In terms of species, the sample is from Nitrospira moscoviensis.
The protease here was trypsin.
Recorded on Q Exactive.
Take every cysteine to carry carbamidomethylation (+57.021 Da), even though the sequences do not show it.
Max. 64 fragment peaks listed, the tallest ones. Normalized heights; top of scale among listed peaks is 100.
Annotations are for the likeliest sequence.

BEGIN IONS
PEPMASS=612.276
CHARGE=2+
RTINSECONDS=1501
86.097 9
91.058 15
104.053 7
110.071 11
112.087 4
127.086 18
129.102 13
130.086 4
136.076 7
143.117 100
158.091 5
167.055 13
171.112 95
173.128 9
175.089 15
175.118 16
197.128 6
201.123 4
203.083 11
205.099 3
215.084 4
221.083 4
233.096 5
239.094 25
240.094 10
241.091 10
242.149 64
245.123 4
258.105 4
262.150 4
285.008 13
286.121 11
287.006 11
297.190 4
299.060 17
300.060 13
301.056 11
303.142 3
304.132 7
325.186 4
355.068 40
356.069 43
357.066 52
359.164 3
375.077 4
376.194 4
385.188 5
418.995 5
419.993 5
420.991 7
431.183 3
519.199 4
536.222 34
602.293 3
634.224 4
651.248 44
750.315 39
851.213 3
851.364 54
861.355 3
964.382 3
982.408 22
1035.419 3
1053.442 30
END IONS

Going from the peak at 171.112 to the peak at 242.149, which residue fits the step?
A difference of 71.037 is observed; it matches alanine (A), residue mass 71.037.

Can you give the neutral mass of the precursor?
1222.537 Da, the result of (m/z minus 1.00728) times 2.

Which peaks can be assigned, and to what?
y1 +R 175.118; y2 +S 262.150; y3 +N 376.194; y4 +C 536.222; y5 +D 651.248; y6 +V 750.315; y7 +T 851.364; y8 +M 982.408; y9 +A 1053.442; b2 +AV 171.112; b3 +A 242.149; y1-NH3 158.091; y2-NH3 245.123; y3-NH3 359.164; y4-NH3 519.199; y5-NH3 634.224; a2 143.117; internal TV-CO 173.128; internal AM-CO 175.089; internal TV 201.123; internal AM 203.083; internal MT-CO 205.099; internal MT-H2O 215.084; internal MT 233.096; internal AMT-H2O 286.121; internal AMT 304.132; immonium M 104.053; immonium R-NH3 112.087

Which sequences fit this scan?
AVAMTVDCNSR
Confidence in the match: 99%

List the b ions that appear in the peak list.
b2 and b3.

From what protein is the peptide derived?
Phosphoribosylformylglycinamidine synthase subunit PurL (purL, A0A0K2G9U4), residues 448 to 458.

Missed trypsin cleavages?
No site was missed.